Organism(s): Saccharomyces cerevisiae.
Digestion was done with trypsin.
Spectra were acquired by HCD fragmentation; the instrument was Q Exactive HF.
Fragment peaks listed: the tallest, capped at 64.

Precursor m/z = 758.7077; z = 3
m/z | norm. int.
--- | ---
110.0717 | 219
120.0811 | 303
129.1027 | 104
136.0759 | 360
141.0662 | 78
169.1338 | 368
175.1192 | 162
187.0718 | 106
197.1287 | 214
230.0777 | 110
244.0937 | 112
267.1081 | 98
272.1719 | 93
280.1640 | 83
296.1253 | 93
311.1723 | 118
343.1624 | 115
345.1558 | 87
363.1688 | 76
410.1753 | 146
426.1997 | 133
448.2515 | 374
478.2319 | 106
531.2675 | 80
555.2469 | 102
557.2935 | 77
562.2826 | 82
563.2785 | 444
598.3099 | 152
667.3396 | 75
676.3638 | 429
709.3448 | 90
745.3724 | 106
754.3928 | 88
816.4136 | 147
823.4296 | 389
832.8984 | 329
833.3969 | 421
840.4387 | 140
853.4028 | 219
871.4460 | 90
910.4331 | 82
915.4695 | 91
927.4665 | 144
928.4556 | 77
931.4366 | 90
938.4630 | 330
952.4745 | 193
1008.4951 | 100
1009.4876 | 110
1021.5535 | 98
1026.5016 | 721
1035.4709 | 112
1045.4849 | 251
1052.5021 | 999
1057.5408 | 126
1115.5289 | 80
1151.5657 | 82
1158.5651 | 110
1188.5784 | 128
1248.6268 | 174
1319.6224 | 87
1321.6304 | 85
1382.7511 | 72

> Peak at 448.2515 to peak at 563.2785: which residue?
The distance between the peaks is 115.0270, which fits the residue mass of aspartate (D), 115.0269.

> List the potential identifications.
#1 ADGFLIHSGQPVNDFIDTATR - 99%

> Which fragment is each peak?
imm. H	110.0717
imm. F	120.0811
internal-PV-CO	169.1338
y1	175.1192
b2	187.0718
internal-PV	197.1287
internal-ND	230.0777
b3	244.0937
internal-PVN	311.1723
internal-PVND	426.1997
y4	448.2515
b11++	562.2826
y5	563.2785
y6	676.3638
b7	754.3928
y7	823.4296
y8	938.4630
b10-H2O	1008.4951
b10-NH3	1009.4876
b10	1026.5016
y9-NH3	1035.4709
y9	1052.5021
y10	1151.5657
y11	1248.6268